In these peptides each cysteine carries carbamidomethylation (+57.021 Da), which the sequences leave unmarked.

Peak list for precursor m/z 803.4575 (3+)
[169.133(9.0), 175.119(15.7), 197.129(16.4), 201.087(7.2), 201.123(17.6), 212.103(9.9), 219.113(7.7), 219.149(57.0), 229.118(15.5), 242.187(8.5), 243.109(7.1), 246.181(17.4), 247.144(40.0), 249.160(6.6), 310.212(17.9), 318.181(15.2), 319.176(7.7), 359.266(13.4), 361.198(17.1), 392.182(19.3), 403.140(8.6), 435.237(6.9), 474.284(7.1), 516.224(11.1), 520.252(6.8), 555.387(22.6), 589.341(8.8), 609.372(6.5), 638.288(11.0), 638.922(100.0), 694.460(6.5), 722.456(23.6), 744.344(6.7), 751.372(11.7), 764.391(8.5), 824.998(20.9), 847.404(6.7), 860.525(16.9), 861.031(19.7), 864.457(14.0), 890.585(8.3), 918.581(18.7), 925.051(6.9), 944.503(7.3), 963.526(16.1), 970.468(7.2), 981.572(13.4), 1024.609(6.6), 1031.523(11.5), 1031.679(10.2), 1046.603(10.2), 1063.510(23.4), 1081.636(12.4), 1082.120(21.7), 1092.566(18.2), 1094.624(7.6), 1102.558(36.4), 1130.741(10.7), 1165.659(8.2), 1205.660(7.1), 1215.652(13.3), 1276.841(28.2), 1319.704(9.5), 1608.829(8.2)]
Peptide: VFAENQAGLSDPRELLLPVLVK
Probability: 90%
Next best: none found
Mods: none
Formula: C110H182N28O32
Theoretical neutral mass: 2407.3475 Da
Explained intensity: 42%
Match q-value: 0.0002
Peaks accounted for: 219.149 is a2, 246.181 is y2, 247.144 is b2, 310.212 is LPV internal, 318.181 is b3, 359.266 is y3, 555.387 is y5, 609.372 is PRELL internal, 638.922 is y11 2+, 722.456 is PRELLL internal, 824.998 is y15 2+, 860.525 is y16 2+, 861.031 is y16 2+ M+1, 981.572 is y18 2+, 1276.841 is y11

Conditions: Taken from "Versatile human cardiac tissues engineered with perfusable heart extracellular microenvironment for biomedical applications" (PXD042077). Source species: Sus scrofa domesticus. Recorded for this sample: material: decellularized heart extracellular matrix hydrogel. For digestion, trypsin was used. Spectra from Q Exactive HF, fragmentation method HCD.